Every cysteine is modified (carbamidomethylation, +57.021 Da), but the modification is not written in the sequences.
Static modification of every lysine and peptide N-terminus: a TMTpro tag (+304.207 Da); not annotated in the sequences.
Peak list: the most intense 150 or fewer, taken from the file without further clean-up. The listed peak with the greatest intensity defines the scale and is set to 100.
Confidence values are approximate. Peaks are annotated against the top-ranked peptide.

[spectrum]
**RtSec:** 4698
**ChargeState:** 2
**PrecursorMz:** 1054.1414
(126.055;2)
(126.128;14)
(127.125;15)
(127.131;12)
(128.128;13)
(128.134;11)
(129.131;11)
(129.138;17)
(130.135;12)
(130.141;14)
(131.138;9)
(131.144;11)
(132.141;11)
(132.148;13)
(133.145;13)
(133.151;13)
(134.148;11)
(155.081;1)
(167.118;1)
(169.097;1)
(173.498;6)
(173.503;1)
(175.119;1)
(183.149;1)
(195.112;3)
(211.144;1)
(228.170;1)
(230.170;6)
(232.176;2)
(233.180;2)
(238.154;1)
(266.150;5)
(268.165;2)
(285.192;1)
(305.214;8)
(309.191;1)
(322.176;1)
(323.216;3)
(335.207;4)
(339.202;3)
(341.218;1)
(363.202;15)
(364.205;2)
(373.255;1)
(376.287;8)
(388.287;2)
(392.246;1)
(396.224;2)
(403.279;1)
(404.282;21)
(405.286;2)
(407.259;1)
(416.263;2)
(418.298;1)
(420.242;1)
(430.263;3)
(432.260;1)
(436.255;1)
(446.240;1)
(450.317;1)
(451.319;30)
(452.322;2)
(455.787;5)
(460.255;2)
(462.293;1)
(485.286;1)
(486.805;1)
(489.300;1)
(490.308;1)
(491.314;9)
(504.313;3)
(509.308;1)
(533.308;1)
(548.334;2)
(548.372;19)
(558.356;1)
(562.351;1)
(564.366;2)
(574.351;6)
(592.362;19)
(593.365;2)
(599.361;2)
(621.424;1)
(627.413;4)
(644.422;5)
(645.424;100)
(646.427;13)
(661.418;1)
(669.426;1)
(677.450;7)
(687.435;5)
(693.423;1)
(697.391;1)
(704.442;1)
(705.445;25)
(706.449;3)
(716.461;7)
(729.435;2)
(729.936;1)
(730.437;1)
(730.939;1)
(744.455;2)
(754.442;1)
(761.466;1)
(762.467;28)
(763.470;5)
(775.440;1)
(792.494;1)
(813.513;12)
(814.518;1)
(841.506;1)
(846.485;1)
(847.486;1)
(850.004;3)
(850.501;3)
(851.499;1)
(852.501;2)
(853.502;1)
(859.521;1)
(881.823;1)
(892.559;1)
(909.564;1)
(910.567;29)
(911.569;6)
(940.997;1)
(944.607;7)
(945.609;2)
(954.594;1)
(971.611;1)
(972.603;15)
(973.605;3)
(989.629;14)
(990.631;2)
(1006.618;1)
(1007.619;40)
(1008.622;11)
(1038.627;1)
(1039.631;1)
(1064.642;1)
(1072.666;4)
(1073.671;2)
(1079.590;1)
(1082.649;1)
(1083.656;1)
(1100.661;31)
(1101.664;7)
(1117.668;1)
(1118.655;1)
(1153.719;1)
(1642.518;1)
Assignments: y1 (451.32), y2 (548.37), y3 (645.42), y4 (716.46), y5 (813.51), y6 (910.57), y7 (1007.62), y7++ (504.31), y14++ (852.50), b1 (404.28), b2 (491.31), b3 (592.36), b4 (705.45), b5 (762.47), b6 (859.52), b7 (972.60), b8 (1100.66), y3-H2O (627.41), y8-NH3 (1118.66), b3-H2O (574.35), b4-H2O (687.44), b5-H2O (744.46), b6-H2O (841.51), b7-H2O (954.59), b8-H2O (1082.65), a1 (376.29), a3 (564.37), a4 (677.45), a7 (944.61), a8 (1072.67), int. GP (155.08), int. PP-CO (167.12), int. PA (169.10), int. PL-CO (183.15), int. PP (195.11), int. PL (211.14), int. PPA (266.15), int. LGP (268.17), int. PLQ (339.20), int. PPPA (363.20), int. GPLQ (396.22), int. PLQP (436.26), int. PPPAP (460.26), int. PLQPP (533.31), whole tag (305.21), reporter (126.13), reporter (127.13), reporter (127.13), reporter (128.13), reporter (128.13), reporter (129.13), reporter (129.14), reporter (130.14), reporter (130.14), reporter (131.14), reporter (131.14), reporter (132.14), reporter (132.15), reporter (133.15), reporter (133.15), reporter (134.15), int. PPPA 13C (364.21), b1 13C (405.29), y1 13C (452.32), b3 13C (593.37), y3 13C (646.43), b4 13C (706.45), b5 13C (763.47), y5 13C (814.52), y6 13C (911.57), a7 13C (945.61), b7 13C (973.61), y7 13C (1008.62), a8 13C (1073.67), b8-H2O 13C (1083.66), b8 13C (1101.66)
Sequences that fit:
  VSTLGPLQPPPAPPK [firm]
Mods: only the fixed ones
Formula: C86[13C]14H165N19[15N]4O25
Precursor mass error: -0.7 ppm
Explained intensity: 86%
Bonds covered: 14 of 14
Residues the ladder does not order: none

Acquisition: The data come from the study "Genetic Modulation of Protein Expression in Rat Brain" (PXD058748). Organism of origin: Rattus norvegicus. Experimental condition: material: whole brain. Proteolysis: trypsin. Instrument used: Orbitrap Fusion. Fragmentation used: HCD.